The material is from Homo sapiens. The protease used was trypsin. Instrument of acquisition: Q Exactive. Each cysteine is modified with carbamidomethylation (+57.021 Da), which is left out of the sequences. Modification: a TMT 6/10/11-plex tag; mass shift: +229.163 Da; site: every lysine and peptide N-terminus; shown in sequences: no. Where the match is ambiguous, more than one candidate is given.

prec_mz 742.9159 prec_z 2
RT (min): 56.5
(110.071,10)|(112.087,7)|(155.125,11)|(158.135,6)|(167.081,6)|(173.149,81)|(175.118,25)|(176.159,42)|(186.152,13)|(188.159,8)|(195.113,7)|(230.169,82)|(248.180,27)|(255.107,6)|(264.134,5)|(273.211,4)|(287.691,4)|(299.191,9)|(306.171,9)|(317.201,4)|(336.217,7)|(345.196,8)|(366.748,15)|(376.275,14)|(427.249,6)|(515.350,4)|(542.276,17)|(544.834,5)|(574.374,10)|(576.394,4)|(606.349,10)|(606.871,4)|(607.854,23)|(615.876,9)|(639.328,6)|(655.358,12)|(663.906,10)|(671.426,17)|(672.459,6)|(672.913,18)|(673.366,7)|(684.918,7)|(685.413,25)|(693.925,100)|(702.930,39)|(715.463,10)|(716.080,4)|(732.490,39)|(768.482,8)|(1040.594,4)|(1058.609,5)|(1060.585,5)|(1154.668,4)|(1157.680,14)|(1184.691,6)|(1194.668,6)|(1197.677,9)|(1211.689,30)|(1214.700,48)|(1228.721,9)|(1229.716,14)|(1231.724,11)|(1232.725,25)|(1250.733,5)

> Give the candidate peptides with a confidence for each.
S(+79.97)QLDSLKR
Match confidence: 0.99

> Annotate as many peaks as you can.
y1 (175.118), y4 (732.490), y4++ (366.748), y7++ (544.834), y2-NH3 (515.350), y4-NH3 (715.463), b2-H3PO4 (427.249), b4-H3PO4 (655.358), b7-H3PO4++ (606.871), p-H3PO4++ (693.925), immonium R-NH3 (112.087), intact tag (230.169)

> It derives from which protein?
Phosphatidate phosphatase LPIN1 (LPIN1, Q14693), residues 162 to 169.